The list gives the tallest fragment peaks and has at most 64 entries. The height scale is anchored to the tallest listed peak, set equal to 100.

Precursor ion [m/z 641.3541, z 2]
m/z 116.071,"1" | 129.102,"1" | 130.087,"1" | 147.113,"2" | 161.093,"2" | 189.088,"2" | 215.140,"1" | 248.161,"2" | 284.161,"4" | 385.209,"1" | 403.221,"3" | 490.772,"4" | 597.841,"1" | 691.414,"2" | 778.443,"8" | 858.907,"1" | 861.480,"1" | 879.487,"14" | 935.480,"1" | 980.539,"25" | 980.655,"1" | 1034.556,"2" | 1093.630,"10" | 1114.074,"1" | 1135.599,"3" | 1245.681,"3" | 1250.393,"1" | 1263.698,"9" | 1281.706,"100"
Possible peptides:
  STITTSSTRVTK (prob. 0.99)
Molecular formula: C52H96N16O21
Backbone bonds with an ion: 9 of 11
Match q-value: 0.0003
Source protein: Desmoglein-2 (DSG2, Q14126)
Residues: 1098-1109
Measured neutral mass: 1280.694 Da
Explained peaks:
m/z 116.071,"1" (?) | 129.102,"1" (y1-H2O) | 130.087,"1" (y1-NH3) | 147.113,"2" (y1) | 161.093,"2" (a2) | 189.088,"2" (b2) | 215.140,"1" (int(TI)) | 248.161,"2" (y2) | 284.161,"4" (b3-H2O) | 385.209,"1" (b4-H2O) | 403.221,"3" (b4) | 490.772,"4" (y9++) | 597.841,"1" (y11++) | 691.414,"2" (y6) | 778.443,"8" (y7) | 858.907,"1" (?) | 861.480,"1" (y8-H2O) | 879.487,"14" (y8) | 935.480,"1" (b9) | 980.539,"25" (y9) | 980.655,"1" (?) | 1034.556,"2" (b10) | 1093.630,"10" (y10) | 1114.074,"1" (?) | 1135.599,"3" (b11) | 1245.681,"3" (?) | 1250.393,"1" (?) | 1263.698,"9" (?) | 1281.706,"100" (precursor)

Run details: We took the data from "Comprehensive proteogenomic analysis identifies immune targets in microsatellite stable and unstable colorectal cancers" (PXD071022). The sample under study is from Homo sapiens. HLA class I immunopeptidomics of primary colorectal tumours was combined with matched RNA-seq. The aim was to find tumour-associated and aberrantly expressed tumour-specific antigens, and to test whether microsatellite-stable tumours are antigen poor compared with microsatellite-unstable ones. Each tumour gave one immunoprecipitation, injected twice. Recorded for this sample: material: primary tumor tissue (colon); clinical group: colorectal adenocarcinoma; extract: HLA class I peptides (W6/32 immunoprecipitation). No enzymatic digestion preceded the measurement of these peptides. Tandem mass spectra were obtained on Orbitrap Ascend.